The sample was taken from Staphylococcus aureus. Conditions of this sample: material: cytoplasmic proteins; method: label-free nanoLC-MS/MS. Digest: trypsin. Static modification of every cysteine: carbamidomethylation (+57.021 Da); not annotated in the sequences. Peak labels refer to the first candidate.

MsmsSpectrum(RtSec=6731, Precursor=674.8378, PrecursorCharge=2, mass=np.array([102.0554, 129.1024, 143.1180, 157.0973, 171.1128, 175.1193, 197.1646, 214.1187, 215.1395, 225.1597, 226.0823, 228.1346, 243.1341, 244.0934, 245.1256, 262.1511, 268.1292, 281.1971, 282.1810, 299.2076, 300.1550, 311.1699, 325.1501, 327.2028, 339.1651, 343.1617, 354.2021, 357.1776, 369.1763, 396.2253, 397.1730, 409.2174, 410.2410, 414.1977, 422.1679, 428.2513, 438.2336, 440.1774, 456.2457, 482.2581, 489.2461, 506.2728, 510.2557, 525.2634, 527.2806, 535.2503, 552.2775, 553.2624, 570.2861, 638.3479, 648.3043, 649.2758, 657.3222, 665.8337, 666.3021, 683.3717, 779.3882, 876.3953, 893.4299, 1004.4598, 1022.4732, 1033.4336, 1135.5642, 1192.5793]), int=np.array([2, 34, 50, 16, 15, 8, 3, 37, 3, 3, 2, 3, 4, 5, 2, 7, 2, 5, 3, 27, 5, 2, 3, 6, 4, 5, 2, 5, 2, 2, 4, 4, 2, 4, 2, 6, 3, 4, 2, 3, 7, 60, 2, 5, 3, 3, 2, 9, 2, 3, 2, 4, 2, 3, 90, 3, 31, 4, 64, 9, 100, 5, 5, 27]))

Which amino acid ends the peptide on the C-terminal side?
Arginine, written R.

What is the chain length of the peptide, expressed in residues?
It has 12 residues.

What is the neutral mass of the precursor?
The expression (m/z − 1.00728) × 2 evaluates to 1347.661 Da.

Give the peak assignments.
175.1193 (y(1)), 262.1511 (y(2)), 409.2174 (y(3)), 506.2728 (y(4)), 666.3021 (y(5)), 779.3882 (y(6)), 893.4299 (y(7)), 1022.4732 (y(8)), 1135.5642 (y(9)), 1192.5793 (y(10)), 157.0973 (b(2)), 214.1187 (b(3)), 327.2028 (b(4)), 456.2457 (b(5)), 570.2861 (b(6)), 683.3717 (b(7)), 245.1256 (y(2)-NH3), 489.2461 (y(4)-NH3), 649.2758 (y(5)-NH3), 876.3953 (y(7)-NH3), 1004.4598 (y(8)-H2O), 438.2336 (b(5)-H2O), 552.2775 (b(6)-H2O), 553.2624 (b(6)-NH3), 129.1024 (a(2)), 299.2076 (a(4)), 428.2513 (a(5)), 665.8337 (prec-H2O++), 143.1180 (internal GI-CO), 171.1128 (internal GI), 215.1395 (internal IE-CO), 226.0823 (internal EN-H2O), 228.1346 (internal NI), 243.1341 (internal IE), 244.0934 (internal EN), 300.1550 (internal GIE), 339.1651 (internal IEN-H2O), 357.1776 (internal IEN), 414.1977 (internal GIEN), 102.0554 (imm E)

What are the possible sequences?
GVGIENICPFSR
ID confidence: high, 99%

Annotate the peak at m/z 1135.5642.
m/z 1135.5642 is y(9): the last 9 residues (IENICPFSR), charge 1+.

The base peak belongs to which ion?
The signal at m/z 1022.4732 is annotated y(8): the last 8 residues (ENICPFSR), charge 1+.

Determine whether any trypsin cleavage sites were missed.
None.